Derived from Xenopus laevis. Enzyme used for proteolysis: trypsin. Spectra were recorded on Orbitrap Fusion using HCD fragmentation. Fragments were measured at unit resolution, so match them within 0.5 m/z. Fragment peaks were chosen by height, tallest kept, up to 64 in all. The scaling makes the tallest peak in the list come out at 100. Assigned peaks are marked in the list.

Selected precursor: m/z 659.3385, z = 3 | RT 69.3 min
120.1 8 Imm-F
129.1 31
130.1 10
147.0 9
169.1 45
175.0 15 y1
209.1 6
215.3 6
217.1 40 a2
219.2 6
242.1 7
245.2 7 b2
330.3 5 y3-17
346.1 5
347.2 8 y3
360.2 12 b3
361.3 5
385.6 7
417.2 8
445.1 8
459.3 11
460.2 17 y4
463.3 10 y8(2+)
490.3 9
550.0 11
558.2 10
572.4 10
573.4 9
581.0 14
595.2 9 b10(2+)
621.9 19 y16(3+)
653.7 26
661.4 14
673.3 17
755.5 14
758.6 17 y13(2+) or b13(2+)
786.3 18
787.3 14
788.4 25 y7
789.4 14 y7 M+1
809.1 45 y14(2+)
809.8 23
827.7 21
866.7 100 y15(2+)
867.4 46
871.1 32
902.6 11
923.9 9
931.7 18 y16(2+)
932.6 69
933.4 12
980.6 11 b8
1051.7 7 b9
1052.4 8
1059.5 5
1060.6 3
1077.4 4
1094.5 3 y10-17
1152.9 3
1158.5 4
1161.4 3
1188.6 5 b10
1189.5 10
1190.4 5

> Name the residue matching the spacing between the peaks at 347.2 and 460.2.
Taking the difference yields 113.0, in agreement with leucine or isoleucine (L/I), residue mass 113.1.

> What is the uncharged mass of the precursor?
1974.994 Da = 3 × (m/z − 1.00728).

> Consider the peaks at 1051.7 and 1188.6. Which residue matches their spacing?
Subtraction gives 136.9, which matches the residue mass of histidine (H) (137.1).

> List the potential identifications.
1. LMDTTFRDAHQSLLATR (confidence 99%)

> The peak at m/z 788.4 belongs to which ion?
m/z 788.4 represents y7, namely the last 7 residues (QSLLATR), charge 1+.

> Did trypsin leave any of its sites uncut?
Missed cleavage count: 1; located after R7.

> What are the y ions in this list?
y1, y3, y4, y7, y8, y14, y15 and y16.

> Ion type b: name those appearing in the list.
b2, b3, b8, b9 and b10.